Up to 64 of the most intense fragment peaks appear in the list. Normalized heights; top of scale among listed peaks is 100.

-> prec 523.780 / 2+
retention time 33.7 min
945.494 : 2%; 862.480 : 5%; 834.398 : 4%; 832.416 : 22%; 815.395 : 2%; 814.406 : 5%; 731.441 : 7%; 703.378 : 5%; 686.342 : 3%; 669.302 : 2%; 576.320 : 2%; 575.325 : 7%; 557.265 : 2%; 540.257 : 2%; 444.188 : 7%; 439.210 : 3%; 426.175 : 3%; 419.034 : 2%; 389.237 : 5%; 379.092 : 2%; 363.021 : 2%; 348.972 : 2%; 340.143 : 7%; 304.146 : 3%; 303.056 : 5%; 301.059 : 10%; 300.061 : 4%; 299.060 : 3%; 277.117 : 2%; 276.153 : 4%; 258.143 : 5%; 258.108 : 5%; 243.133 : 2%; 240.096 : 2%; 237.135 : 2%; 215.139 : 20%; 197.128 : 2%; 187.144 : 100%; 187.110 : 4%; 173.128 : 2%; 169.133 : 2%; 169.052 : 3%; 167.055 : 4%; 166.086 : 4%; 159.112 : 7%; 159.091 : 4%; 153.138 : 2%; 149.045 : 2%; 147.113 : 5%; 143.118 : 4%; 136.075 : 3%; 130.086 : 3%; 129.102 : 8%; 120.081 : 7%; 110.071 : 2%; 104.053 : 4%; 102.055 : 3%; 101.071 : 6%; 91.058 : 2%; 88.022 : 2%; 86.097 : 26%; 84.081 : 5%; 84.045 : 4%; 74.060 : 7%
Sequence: TLEQWIEK - 0.99
Formula: C48H75N11O15; Matched intensity: 69%; Cleavages seen: 7 of 7; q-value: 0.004; Species: Homo sapiens
Labelled peaks:
74.060	a1
84.045	E-H2O immonium
84.081	K-NH3 immonium
86.097	L/I immonium
101.071	Q immonium
102.055	E immonium
129.102	y1-H2O
130.086	y1-NH3
147.113	y1
159.091	W immonium
187.144	a2
197.128	b2-H2O
215.139	b2
240.096	internal-EQ-H2O
243.133	internal-LE
258.108	internal-EQ
258.143	y2-H2O
276.153	y2
389.237	y3
426.175	internal-EQW-H2O
444.188	internal-EQW
575.325	y4
686.342	y5-NH3
703.378	y5
814.406	y6-H2O
815.395	y6-NH3
832.416	y6
945.494	y7

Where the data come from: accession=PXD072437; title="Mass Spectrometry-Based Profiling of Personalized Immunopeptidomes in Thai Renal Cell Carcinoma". Sample species: Homo sapiens. Recorded for this sample: material: kidney tumour tissue; clinical group: renal cell carcinoma; extract: HLA class I immunopeptides (W6/32 immunoprecipitation); fraction: 4. No protease step here; the peptides were measured undigested. Analysis was carried out on Q Exactive HF.